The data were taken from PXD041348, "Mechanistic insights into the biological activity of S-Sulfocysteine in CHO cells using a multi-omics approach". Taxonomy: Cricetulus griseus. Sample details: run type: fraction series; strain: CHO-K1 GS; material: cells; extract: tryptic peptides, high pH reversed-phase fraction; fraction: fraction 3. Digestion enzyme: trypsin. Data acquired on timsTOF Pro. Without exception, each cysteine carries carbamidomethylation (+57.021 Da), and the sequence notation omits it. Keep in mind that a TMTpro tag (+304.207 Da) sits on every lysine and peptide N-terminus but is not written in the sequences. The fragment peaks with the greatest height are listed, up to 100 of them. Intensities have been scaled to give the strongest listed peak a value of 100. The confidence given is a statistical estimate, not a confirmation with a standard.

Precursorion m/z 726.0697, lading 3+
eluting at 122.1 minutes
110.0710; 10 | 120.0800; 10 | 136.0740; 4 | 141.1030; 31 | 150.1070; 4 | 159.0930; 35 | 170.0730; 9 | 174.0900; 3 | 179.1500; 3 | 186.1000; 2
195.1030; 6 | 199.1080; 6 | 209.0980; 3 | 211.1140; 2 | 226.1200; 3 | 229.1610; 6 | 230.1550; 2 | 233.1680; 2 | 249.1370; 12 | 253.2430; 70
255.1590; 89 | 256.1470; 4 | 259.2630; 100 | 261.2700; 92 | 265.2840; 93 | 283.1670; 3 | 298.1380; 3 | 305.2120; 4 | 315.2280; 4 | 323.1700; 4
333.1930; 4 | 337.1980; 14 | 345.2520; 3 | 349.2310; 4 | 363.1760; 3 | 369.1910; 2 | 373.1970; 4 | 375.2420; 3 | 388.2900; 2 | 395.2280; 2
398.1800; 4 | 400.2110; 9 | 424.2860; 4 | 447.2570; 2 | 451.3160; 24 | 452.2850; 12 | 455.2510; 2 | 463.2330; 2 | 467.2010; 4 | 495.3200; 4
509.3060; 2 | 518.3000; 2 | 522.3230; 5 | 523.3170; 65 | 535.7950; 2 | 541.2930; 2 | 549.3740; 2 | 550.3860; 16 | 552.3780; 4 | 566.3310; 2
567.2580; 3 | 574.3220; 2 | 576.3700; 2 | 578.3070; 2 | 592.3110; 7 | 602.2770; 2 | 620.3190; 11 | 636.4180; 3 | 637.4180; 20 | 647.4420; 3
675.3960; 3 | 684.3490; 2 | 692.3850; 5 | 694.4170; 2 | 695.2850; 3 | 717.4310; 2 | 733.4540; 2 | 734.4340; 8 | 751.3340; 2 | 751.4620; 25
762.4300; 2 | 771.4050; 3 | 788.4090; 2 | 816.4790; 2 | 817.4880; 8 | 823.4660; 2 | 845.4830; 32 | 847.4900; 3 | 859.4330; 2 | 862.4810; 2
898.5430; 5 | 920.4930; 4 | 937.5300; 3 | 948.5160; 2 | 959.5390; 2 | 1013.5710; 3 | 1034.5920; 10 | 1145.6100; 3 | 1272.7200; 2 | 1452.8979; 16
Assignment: FAPPQPAEPWNSVK
Confidence in the match: almost certain
Modified residues: only the fixed ones
Formula: C90[13C]14H156N20[15N]4O26
Theoretical neutral mass: 2175.1974 Da
Mass error: -4.6 ppm
Share of listed intensity explained: 29%
Measured neutral mass: 2175.187 Da
Assignments:
mz,ion
120.08,immonium F
159.09,immonium W
298.14,internal PAE
305.21,cleaved tag
323.17,internal PPQ
398.18,internal PWN
424.29,a1
451.32,y1
452.29,b1
495.32,a2
523.32,b2
550.39,y2
637.42,y3
717.43,b4
733.45,y4-H2O
734.43,y4-NH3
751.46,y4
817.49,a5
845.48,b5
937.53,y5
1013.57,b7
1034.59,y6
1145.61,y7-H2O